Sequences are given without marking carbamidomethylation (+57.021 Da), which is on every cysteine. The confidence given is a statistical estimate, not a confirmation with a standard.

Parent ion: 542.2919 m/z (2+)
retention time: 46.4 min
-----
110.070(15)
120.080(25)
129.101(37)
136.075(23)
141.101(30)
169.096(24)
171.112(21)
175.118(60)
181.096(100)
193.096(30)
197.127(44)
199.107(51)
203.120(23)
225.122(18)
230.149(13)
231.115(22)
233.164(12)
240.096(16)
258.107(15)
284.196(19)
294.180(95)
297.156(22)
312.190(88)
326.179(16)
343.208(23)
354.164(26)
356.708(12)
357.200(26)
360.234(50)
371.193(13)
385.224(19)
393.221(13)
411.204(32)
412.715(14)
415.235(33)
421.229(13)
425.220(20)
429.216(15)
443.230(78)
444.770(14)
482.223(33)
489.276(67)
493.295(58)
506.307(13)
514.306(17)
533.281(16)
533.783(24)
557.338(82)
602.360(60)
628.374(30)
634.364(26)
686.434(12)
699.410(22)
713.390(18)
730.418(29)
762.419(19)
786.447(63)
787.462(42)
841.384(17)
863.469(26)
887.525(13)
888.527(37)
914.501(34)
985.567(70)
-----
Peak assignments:
m/z 175.118: y1+
m/z 360.234: y3+
m/z 489.276: y4+
m/z 602.360: y5+
m/z 730.418: y6+
m/z 225.122: b2+
m/z 354.164: b3+
m/z 482.223: b4+
m/z 343.208: y3-NH3+
m/z 713.390: y6-NH3+
m/z 356.708: y6-H2O++
m/z 357.200: y6-NH3++
m/z 421.229: y7-H2O++
m/z 197.127: a2+
m/z 533.281: prec-H2O++
m/z 533.783: prec-NH3++
m/z 371.193: internal-LEQ
Suggested sequence: (-17.03)-QLEQLEGKR - very high, 99%
Modified residues: cyclisation to pyroglutamate on the N-terminus; Monoisotopic mass: 1082.5720 Da; Mass error: -2.6 ppm; Explained intensity: 26%; Backbone bonds with an ion: 6 of 8; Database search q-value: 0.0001
Probably mixed in: GYTQQLAFR, 2+, precursor 542.28. Ions: y3+ 393.221, y4+ 506.307, y5+ 634.364, y6+ 762.419, y7+ 863.469

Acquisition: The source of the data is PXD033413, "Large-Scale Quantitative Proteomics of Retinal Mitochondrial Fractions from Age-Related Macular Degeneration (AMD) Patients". The sample material stems from Homo sapiens. Conditions of this sample: material: retinal pigment epithelium, organelle-enriched fraction; clinical group: early AMD (Minnesota Grading System stage 2). Digestion protease: trypsin. The mass spectrometer was Orbitrap Fusion Lumos.